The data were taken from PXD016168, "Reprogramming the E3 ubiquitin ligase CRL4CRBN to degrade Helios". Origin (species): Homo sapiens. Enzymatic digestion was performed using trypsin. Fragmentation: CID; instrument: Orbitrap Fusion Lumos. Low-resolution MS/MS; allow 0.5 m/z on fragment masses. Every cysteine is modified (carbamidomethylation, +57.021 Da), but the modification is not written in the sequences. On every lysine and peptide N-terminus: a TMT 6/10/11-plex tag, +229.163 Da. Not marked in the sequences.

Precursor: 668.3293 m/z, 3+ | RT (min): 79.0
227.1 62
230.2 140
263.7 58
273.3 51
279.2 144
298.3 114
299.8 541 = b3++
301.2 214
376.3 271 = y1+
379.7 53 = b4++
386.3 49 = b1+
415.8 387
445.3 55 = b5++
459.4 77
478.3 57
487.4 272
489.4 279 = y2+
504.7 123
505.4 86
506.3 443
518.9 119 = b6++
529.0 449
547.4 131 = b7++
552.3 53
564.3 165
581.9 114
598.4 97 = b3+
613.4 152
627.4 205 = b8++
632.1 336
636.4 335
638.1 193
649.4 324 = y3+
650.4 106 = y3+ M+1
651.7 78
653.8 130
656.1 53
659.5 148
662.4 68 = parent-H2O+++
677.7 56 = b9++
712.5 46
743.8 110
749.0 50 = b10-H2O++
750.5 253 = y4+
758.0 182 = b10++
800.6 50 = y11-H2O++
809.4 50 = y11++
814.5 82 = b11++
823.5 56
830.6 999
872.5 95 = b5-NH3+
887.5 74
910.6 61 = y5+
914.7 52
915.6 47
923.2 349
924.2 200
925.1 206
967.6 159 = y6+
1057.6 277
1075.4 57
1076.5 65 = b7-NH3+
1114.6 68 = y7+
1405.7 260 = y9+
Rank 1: RPDCMFGCTCLK
Conf.: firm
PTMs: only the fixed ones
Molecular formula: C78[13C]8H141N21[15N]2O23S4
Theoretical neutral mass: 2001.9663 Da
Error: -0.1 ppm
Matched intensity: 35%
Backbone bonds with an ion: 10 of 11
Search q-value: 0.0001
Protein: MAX gene-associated protein (MGA, Q8IWI9)
Observed mass: 2001.966 Da
Residues the ladder does not order: P2-D3